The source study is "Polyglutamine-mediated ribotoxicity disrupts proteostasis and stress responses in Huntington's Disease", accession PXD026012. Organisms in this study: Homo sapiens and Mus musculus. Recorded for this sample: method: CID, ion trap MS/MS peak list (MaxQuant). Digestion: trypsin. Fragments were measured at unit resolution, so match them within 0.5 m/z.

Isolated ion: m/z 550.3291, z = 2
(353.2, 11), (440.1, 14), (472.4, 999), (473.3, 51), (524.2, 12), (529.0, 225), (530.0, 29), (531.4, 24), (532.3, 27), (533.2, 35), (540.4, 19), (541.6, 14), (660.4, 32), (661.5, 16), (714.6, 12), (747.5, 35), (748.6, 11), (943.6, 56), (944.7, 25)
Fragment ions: 472.4 [y9²⁺]; 943.6 [y9]; 747.5 [y7]; 660.4 [y6]; 944.7 [y9 13C]; 661.5 [y6 13C]; 748.6 [y7 13C]; 353.2 [b3]
Assignment: [Carbamyl]-IPVSGPFLVK
Est. probability: 40%
Observed mass: 1098.644 Da